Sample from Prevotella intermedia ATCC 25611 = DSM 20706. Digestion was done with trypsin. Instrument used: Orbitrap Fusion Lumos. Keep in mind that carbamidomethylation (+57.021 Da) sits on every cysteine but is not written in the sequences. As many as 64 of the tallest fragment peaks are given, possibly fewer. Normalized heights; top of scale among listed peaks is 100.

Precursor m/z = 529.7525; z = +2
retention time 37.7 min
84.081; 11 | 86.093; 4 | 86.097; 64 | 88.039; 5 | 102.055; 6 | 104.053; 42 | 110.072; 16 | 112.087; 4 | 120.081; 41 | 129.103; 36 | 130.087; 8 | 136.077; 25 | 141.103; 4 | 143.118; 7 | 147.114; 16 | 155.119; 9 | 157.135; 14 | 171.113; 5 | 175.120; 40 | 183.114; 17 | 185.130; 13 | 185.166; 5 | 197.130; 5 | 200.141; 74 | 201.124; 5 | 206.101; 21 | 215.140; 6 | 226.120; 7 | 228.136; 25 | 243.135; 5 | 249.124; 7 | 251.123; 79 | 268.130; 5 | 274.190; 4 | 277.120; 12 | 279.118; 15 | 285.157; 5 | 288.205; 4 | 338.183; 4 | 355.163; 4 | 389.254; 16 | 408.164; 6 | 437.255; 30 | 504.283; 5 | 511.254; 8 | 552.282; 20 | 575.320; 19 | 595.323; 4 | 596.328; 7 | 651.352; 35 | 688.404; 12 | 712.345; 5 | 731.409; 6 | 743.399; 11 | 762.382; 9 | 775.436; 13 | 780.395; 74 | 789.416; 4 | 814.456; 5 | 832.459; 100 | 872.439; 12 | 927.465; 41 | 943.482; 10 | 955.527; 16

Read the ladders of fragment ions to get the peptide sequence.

At charge 2+, a precursor m/z of 529.7525 gives a neutral mass of 1057.490 Da.

Reading the y ions from the C-terminus, with water plus a proton (19.018) as the start:
y1 175.120: +156.102 = R
y2 274.190: +99.070 = V
y3 437.255: +163.065 = Y
y4 552.282: +115.027 = D
y5 651.352: +99.070 = V
y6 780.395: +129.043 = E
y7 927.465: +147.070 = F
From the final y ion to the whole peptide (MH+): 131.03 = M

b fragments, read from the N-terminus, starting with one proton (1.007):
b2 279.118: +278.111 = a gap consistent with F + M
b3 408.164: +129.046 = E

The sequence assigned to this spectrum is MFEVDYVR, and its computed mass is 1057.490 Da.

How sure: 99%
Assigned peaks: 175.120 is y1, 274.190 is y2, 437.255 is y3, 552.282 is y4, 651.352 is y5, 780.395 is y6, 927.465 is y7, 279.118 is b2, 408.164 is b3, 268.130 is y4-NH3²⁺, 762.382 is y6-H2O, 251.123 is a2, 249.124 is internal FE-CO, 277.120 is internal FE, 88.039 is imm D, 102.055 is imm E, 104.053 is imm M, 112.087 is imm R-NH3, 120.081 is imm F, 136.077 is imm Y
Likely interfering peptide: NLGSIADLTR/2 at m/z 530.29, with 228.136 is b2, 285.157 is b3, 389.254 is y3, 504.283 is y4, 575.320 is y5, 688.404 is y6, 775.436 is y7, 832.459 is y8